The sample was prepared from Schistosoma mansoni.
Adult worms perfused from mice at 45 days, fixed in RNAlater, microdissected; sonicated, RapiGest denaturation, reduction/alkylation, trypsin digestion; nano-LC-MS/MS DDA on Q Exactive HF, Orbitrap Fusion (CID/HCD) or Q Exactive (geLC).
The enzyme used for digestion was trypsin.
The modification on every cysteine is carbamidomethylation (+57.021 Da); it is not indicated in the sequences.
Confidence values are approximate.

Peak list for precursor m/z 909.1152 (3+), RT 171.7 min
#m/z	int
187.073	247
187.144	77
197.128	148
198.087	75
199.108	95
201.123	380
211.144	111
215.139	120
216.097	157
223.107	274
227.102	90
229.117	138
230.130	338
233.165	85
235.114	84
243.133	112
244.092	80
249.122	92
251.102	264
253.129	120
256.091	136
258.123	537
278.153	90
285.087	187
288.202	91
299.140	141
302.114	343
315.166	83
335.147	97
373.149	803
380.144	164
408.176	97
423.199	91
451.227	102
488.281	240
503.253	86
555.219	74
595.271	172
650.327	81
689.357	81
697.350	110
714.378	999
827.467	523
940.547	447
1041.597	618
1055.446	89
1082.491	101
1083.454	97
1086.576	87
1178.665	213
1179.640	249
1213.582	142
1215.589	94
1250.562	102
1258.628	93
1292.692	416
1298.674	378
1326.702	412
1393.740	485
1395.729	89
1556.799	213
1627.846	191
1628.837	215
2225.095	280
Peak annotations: [(488.28, "y4"), (714.38, "y6"), (827.47, "y7"), (940.55, "y8"), (1041.60, "y9"), (1178.67, "y10"), (1292.69, "y11"), (1393.74, "y12"), (1556.80, "y13"), (1627.85, "y14"), (258.12, "b2"), (373.15, "b3"), (697.35, "y6-17"), (230.13, "a2"), (187.14, "internal TI-28"), (197.13, "internal TI-18"), (198.09, "internal NT-18"), (199.11, "internal PE-28"), (201.12, "internal IS"), (211.14, "internal LP"), (215.14, "internal TI"), (216.10, "internal NT"), (223.11, "internal SY-28"), (227.10, "internal PE"), (229.12, "internal DI"), (243.13, "internal LE"), (249.12, "internal TF"), (251.10, "internal SY"), (302.11, "internal WD"), (1628.84, "y14+i")]
First choice: AWDISYNTFAYTNHTILPEALER (99%)
Chemical formula: C125H181N31O38
Calculated mass: 2724.3184 Da
Share of listed intensity explained: 66%
Bond coverage: 12 of 22
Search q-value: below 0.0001
Species: Schistosoma mansoni
Observed mass: 2724.324 Da